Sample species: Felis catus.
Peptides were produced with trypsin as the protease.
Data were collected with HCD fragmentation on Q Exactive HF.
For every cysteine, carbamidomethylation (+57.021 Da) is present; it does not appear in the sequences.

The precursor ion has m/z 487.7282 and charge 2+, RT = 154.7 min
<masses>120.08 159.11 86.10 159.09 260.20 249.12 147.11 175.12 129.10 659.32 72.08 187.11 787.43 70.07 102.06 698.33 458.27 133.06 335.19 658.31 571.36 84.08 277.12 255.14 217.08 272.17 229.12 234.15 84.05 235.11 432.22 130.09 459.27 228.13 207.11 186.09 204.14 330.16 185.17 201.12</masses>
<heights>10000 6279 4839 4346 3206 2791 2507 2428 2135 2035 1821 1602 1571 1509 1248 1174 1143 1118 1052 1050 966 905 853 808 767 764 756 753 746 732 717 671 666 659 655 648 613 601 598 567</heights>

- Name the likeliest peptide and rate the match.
  * FESFETSK: 0.99

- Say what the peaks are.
    120.08 imm(F)
  249.12 a2
  147.11 y1
  129.10 y1-H2O
  102.06 imm(E)
  698.33 y6
  335.19 y3
  84.08 imm(K-NH3)
  277.12 b2
  234.15 y2
  84.05 imm(E-H2O)
  130.09 y1-NH3